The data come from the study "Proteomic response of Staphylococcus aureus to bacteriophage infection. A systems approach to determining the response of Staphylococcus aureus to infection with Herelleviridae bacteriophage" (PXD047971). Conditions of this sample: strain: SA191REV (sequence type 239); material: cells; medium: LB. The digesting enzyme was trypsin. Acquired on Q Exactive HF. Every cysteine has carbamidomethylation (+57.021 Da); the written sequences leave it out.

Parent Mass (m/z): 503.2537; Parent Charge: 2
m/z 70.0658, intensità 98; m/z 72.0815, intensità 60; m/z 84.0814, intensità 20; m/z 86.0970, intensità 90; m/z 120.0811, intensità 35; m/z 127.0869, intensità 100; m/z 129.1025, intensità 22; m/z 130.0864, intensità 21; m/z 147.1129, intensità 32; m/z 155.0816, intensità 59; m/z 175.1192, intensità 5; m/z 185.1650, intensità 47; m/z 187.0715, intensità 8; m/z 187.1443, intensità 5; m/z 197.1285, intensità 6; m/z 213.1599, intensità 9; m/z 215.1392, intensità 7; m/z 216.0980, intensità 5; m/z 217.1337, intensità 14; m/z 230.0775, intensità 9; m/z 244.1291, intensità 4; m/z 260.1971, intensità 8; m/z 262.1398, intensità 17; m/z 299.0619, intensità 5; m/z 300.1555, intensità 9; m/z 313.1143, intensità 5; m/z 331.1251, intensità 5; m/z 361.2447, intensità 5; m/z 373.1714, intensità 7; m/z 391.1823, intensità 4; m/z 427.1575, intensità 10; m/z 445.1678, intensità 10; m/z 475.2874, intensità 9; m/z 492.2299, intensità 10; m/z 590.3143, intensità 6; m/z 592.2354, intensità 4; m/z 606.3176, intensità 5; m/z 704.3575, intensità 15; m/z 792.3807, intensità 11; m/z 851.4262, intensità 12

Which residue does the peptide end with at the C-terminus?
It is lysine (K).

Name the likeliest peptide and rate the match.
GPFNDNTIK [0.99]

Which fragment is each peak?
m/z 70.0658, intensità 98 imm(P); m/z 72.0815, intensità 60 ?; m/z 84.0814, intensità 20 imm(K-NH3); m/z 86.0970, intensità 90 imm(L/I); m/z 120.0811, intensità 35 imm(F); m/z 127.0869, intensità 100 a2; m/z 129.1025, intensità 22 y1-H2O; m/z 130.0864, intensità 21 y1-NH3; m/z 147.1129, intensità 32 y1; m/z 155.0816, intensità 59 b2; m/z 175.1192, intensità 5 ?; m/z 185.1650, intensità 47 ?; m/z 187.0715, intensità 8 ?; m/z 187.1443, intensità 5 internal TI-CO; m/z 197.1285, intensità 6 internal TI-H2O; m/z 213.1599, intensità 9 ?; m/z 215.1392, intensità 7 internal TI; m/z 216.0980, intensità 5 internal NT; m/z 217.1337, intensità 14 ?; m/z 230.0775, intensità 9 internal ND; m/z 244.1291, intensità 4 ?; m/z 260.1971, intensità 8 y2; m/z 262.1398, intensità 17 ?; m/z 299.0619, intensità 5 ?; m/z 300.1555, intensità 9 ?; m/z 313.1143, intensità 5 internal DNT-H2O; m/z 331.1251, intensità 5 internal DNT; m/z 361.2447, intensità 5 y3; m/z 373.1714, intensità 7 ?; m/z 391.1823, intensità 4 ?; m/z 427.1575, intensità 10 ?; m/z 445.1678, intensità 10 internal NDNT; m/z 475.2874, intensità 9 y4; m/z 492.2299, intensità 10 ?; m/z 590.3143, intensità 6 y5; m/z 592.2354, intensità 4 ?; m/z 606.3176, intensità 5 ?; m/z 704.3575, intensità 15 y6; m/z 792.3807, intensità 11 ?; m/z 851.4262, intensità 12 y7

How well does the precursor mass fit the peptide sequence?
That is an error of +0.1 ppm, since the calculated m/z is 503.2536.

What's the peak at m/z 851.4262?
The peak at m/z 851.4262 is y7: the last 7 residues (FNDNTIK), charge 1+.